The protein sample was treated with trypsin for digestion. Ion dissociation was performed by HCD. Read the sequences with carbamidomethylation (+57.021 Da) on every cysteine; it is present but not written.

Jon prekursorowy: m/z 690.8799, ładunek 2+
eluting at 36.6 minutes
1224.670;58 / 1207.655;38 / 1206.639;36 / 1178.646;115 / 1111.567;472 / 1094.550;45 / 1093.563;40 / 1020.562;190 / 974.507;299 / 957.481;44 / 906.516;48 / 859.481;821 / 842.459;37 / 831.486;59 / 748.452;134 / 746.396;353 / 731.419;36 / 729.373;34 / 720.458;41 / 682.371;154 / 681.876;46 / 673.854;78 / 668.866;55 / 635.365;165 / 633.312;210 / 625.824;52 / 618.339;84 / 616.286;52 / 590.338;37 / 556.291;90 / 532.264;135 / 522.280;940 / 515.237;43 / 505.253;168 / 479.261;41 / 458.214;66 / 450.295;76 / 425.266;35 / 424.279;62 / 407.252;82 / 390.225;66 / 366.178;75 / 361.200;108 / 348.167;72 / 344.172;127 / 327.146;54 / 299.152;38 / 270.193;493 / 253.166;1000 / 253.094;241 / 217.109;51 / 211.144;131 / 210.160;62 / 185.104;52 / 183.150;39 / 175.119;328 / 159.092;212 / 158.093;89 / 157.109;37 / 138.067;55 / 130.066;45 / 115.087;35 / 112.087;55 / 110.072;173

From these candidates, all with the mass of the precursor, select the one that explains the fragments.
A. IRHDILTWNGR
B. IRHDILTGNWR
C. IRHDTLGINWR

B: IRHDILTGNWR. Looking at matched b and y ions, we get 14 for A, 17 for B and 12 for C.

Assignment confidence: 0.99
Ions assigned: 110.072: imm H, 112.087: imm R-NH3, 157.109: y1-H2O, 158.093: y1-NH3, 159.092: imm W, 175.119: y1, 253.094: internal HD, 253.166: b2-NH3, 270.193: b2, 344.172: y2-NH3, 361.200: y2, 366.178: internal HDI, 390.225: b3-NH3, 407.252: b3, 458.214: y3-NH3, 479.261: internal HDIL, 505.253: b4-NH3, 515.237: y4-NH3, 522.280: b4, 532.264: y4, 556.291: y9 2+, 616.286: y5-NH3, 618.339: b5-NH3, 625.824: y10-NH3 2+, 633.312: y5, 635.365: b5, 681.876: prec-H2O 2+, 682.371: prec-NH3 2+, 720.458: a6, 729.373: y6-NH3, 731.419: b6-NH3, 746.396: y6, 748.452: b6, 831.486: b7-H2O, 842.459: y7-NH3, 859.481: y7, 906.516: b8, 957.481: y8-NH3, 974.507: y8, 1020.562: b9, 1093.563: y9-H2O, 1094.550: y9-NH3, 1111.567: y9, 1178.646: a10, 1206.639: b10